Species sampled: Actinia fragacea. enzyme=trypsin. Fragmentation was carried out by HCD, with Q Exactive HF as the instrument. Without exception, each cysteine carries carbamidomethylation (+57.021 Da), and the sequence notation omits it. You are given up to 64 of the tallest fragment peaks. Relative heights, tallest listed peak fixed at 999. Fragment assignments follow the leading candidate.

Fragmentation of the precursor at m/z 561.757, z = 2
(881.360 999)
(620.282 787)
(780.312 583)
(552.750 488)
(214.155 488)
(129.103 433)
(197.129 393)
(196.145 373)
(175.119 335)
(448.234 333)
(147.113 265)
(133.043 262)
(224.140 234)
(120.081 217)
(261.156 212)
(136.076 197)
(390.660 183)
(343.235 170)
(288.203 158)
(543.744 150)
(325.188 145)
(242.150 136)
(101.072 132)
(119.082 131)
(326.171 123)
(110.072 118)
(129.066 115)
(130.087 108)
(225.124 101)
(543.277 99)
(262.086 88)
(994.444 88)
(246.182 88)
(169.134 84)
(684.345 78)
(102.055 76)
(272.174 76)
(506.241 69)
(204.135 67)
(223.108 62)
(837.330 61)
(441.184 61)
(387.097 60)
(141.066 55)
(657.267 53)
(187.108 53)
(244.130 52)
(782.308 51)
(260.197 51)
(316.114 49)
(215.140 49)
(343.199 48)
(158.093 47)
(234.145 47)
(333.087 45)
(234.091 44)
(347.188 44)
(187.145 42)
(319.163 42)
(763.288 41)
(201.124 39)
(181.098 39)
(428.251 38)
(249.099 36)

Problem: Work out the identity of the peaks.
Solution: 175.12 y1 +R, 288.20 y2 +I, 448.23 y3 +C, 620.28 y5 +GD, 780.31 y6 +C, 390.66 y6++, 881.36 y7 +T, 441.18 y7++, 994.44 y8 +L, 242.15 b2 +QL, 343.20 b3 +T, 158.09 y1-NH3, 763.29 y6-NH3, 224.14 b2-H2O, 225.12 b2-NH3, 325.19 b3-H2O, 326.17 b3-NH3, 657.27 b6-H2O, 101.07 a1, 214.16 a2, 552.75 precursor-H2O++, 187.15 int. LT-CO, 197.13 int. LT-H2O, 215.14 int. LT, 234.09 int. TC-CO, 262.09 int. TC, 333.09 int. CGD, 133.04 immonium C(cam)

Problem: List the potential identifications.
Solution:
1) QLTCGDCIR - 0.99

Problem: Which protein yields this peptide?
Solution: Integrin beta (LOC116296725, A0A6P8I7I9, Actinia tenebrosa), residues 31 to 39.

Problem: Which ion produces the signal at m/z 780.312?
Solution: m/z 780.312 is y6: the last 6 residues (CGDCIR), charge 1+.